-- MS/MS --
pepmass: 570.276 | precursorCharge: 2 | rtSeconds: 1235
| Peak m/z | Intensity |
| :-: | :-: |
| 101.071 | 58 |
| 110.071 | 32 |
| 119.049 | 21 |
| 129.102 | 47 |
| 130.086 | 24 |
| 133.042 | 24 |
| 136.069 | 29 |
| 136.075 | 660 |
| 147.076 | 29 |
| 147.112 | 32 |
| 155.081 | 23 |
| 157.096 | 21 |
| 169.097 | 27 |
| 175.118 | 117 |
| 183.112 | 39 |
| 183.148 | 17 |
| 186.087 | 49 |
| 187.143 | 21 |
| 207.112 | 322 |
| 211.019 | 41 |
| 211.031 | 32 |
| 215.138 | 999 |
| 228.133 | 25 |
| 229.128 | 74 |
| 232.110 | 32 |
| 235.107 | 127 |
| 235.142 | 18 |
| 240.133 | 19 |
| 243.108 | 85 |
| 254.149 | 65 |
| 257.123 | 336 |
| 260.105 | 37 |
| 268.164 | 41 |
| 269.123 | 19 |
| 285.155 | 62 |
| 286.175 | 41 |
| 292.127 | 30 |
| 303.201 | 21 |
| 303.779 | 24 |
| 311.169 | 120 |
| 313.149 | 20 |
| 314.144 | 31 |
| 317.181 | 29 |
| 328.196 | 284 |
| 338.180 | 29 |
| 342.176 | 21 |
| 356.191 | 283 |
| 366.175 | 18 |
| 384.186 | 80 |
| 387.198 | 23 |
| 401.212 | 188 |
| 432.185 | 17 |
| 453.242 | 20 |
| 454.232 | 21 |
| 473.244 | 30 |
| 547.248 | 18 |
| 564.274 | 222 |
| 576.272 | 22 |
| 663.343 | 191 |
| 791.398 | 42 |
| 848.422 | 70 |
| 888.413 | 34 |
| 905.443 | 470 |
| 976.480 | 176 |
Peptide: YAGGQVYPER
Estimated confidence: very high
Monoisotopic mass: 1138.5407 Da; Explained intensity: 51%; Cleavages seen: 8 of 9; Measured neutral mass: 1138.537 Da; Termini: one end was not made by the enzyme; Order not shown by the fragments: P8-E9
Ion assignments:
136.08 → Y immonium
905.44 → y8
207.11 → a2
564.27 → y4
663.34 → y5
401.21 → y3
976.48 → y9
235.11 → b2
175.12 → y1
243.11 → int. GGQ
384.19 → y3-NH3
848.42 → y7
285.16 → int. GQV
101.07 → Q immonium
186.09 → int. GQ
791.40 → y6
888.41 → y8-NH3
314.14 → int. AGGQ
292.13 → b3
228.13 → int. QV
387.20 → y6-H2O(2+)
576.27 → b6
342.18 → int. GGQV
547.25 → y4-NH3

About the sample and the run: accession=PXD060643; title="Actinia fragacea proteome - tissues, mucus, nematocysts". Organism: Actinia fragacea. The sample: extract: SDT buffer protein extract, trypsin digest. enzyme=trypsin. These are HCD spectra acquired on Q Exactive HF.